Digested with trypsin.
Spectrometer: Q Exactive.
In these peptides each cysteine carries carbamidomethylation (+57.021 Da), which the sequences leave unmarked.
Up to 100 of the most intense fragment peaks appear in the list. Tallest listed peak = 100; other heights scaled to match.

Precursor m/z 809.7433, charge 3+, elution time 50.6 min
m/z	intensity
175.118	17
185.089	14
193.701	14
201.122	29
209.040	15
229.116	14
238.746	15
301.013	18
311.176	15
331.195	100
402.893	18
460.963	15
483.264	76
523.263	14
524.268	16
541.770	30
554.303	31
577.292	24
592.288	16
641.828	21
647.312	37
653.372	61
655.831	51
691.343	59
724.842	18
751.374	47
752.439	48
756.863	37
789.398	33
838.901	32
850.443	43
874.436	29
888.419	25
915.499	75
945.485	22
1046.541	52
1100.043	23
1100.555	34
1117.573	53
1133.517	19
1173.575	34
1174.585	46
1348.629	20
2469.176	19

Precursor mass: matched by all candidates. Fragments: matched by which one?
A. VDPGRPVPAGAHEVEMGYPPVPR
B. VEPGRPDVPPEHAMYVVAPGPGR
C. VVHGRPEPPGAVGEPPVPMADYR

Answer: B
The b and y ion matches total 2 for A, 17 for B and 2 for C.

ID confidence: almost certain, 99%
Explained peaks: y1 (175.118) | a2 (201.122) | b2 (229.116) | y5 (483.264) | int PGRPD (523.263) | y6 (554.303) | b12-NH3++ (647.312) | y7 (653.372) | b12++ (655.831) | b13++ (691.343) | b7 (751.374) | y8 (752.439) | b14++ (756.863) | y15++ (789.398) | b8 (850.443) | y9 (915.499) | y10 (1046.541) | y21++ (1100.043) | y11-NH3 (1100.555) | y11 (1117.573) | b11 (1173.575) | b11 iso1 (1174.585)